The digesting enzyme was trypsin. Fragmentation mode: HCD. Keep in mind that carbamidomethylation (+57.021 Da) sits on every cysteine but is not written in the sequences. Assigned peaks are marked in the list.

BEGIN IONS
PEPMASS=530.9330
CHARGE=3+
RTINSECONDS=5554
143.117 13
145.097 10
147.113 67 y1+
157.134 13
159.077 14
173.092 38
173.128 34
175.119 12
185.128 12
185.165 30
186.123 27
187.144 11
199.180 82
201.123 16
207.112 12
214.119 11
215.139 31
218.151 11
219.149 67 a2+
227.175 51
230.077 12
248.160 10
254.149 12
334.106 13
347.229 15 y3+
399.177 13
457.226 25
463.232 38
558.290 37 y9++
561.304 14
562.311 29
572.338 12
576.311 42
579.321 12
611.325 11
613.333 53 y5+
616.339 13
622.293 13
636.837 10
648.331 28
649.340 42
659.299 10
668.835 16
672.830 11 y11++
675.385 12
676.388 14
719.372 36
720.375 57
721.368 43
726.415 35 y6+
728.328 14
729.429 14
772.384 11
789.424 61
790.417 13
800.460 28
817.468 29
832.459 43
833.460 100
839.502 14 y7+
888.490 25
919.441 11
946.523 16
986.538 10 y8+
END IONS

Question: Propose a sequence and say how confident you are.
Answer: VFNDEM(+15.99)LLHESLK
P(correct): 0.99

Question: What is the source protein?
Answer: Acetyl-CoA carboxylase biotin carboxyl carrier protein subunit (AZI86_06350, A0A150WQA4, Bdellovibrio bacteriovorus), residues 84 to 96; it is shared, with other genes numbering 2.

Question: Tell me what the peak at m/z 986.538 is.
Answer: At m/z 986.538 the ion is y8+, which denotes the last 8 residues (MLLHESLK), charge 1+.